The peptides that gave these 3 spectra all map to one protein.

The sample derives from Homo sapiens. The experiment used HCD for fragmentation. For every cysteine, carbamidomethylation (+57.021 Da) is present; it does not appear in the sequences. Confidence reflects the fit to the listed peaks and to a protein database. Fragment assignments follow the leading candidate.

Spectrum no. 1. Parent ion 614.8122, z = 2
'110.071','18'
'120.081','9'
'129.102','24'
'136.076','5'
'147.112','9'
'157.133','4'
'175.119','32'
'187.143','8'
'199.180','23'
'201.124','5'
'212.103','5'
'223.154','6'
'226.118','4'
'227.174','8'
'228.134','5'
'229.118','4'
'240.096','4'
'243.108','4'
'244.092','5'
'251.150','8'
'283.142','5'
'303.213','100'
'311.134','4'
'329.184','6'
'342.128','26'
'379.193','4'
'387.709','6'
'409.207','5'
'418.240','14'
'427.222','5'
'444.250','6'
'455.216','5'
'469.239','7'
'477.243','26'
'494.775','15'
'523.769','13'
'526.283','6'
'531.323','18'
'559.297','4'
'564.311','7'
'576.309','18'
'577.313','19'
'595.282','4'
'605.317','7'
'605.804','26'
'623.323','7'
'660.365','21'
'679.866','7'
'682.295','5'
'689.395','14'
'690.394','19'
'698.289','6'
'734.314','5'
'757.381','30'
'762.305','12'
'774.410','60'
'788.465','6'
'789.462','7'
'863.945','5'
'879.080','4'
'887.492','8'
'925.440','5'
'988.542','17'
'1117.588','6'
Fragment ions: 175.12 y1 +R | 303.21 y2 +K | 418.24 y3 +D | 531.32 y4 +L | 660.37 y5 +E | 774.41 y6 +N | 387.71 y6(2+) | 887.49 y7 +L | 444.25 y7(2+) | 988.54 y8 +T | 494.78 y8(2+) | 1117.59 y9 +E | 559.30 y9(2+) | 342.13 b3 +[Gln->pyro-Glu]-QET | 455.22 b4 +L | 698.29 b6 +NE | 757.38 y6-NH3 | 379.19 y6-NH3(2+) | 605.80 p-H2O(2+) | 201.12 internal-LD-CO | 228.13 internal-LN | 229.12 internal-LD | 244.09 internal-NE | 329.18 internal-TLN
Suggested sequence: [Gln->pyro-Glu]-QETLNELDKR (confidence 99%)

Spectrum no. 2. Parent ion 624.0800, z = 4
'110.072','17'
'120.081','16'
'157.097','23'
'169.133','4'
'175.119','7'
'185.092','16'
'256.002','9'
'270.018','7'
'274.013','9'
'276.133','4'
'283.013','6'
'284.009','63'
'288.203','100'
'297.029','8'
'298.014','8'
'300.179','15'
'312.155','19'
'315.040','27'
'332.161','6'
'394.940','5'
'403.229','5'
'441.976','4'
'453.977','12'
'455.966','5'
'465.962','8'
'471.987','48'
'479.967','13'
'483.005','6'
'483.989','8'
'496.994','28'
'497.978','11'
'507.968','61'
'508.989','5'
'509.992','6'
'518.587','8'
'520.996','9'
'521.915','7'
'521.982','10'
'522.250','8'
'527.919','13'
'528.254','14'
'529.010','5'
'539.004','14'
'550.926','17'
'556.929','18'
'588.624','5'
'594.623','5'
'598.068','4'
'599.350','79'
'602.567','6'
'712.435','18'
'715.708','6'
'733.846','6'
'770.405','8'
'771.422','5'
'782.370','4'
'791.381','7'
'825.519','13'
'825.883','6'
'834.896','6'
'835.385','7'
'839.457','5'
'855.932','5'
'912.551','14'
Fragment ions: 175.12 y1 +R | 288.20 y2 +I | 403.23 y3 +D | 599.35 y5 +PV | 300.18 y5(2+) | 712.44 y6 +L | 825.52 y7 +L | 912.55 y8 +S | 839.46 y14(2+) | 770.41 y19(3+) | 185.09 b2 +SP | 332.16 b3 +F | 791.38 b13(2+) | 527.92 b13(3+) | 834.90 b14(2+) +S | 556.93 b14(3+) | 594.62 b15(3+) +L | 782.37 b13-H2O(2+) | 825.88 b14-H2O(2+) | 157.10 a2 | 276.13 internal-FQ | 312.16 internal-PVD | 110.07 imm. H | 120.08 imm. F | 528.25 b13(3+) M+1
Suggested sequence: SPFQDQLHQLYSHSLLPVDIR (confidence 99%)

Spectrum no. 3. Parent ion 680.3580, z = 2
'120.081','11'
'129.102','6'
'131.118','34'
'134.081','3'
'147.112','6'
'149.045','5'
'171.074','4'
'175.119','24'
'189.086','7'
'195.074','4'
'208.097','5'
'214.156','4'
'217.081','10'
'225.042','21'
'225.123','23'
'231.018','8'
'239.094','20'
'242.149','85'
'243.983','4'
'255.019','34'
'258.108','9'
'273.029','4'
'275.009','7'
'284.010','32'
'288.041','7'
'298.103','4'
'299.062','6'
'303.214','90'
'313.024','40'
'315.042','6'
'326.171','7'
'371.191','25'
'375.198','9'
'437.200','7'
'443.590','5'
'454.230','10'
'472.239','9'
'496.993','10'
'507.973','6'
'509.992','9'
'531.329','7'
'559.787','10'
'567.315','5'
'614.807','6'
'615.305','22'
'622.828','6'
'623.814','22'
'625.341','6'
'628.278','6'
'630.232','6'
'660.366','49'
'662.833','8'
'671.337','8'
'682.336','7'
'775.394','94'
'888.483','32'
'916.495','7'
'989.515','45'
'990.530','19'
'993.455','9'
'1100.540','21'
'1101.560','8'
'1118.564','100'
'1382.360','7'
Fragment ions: 175.12 y1 +R | 303.21 y2 +K | 531.33 y4 +LD | 660.37 y5 +E | 775.39 y6 +N[Deamidated] | 888.48 y7 +L | 989.52 y8 +T | 1118.56 y9 +E | 559.79 y9(2+) | 623.81 y10(2+) +Q | 242.15 b2 +LQ | 371.19 b3 +E | 472.24 b4 +T | 1100.54 y9-H2O | 614.81 y10-H2O(2+) | 615.31 y10-NH3(2+) | 225.12 b2-NH3 | 454.23 b4-H2O | 567.32 b5-H2O | 682.34 b6-H2O | 214.16 a2 | 258.11 internal-QE
Suggested sequence: LQETLN[Deamidated]ELDKR (confidence 99%)

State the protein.
Signal transducer and activator of transcription 2 (STAT2, P52630).

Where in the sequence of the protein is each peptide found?
SPFQDQLHQLYSHSLLPVDIR (12-32), LQETLNELDKR (199-209), QETLNELDKR (200-209).

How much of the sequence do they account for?
4% coverage, from 32 of 851 residues.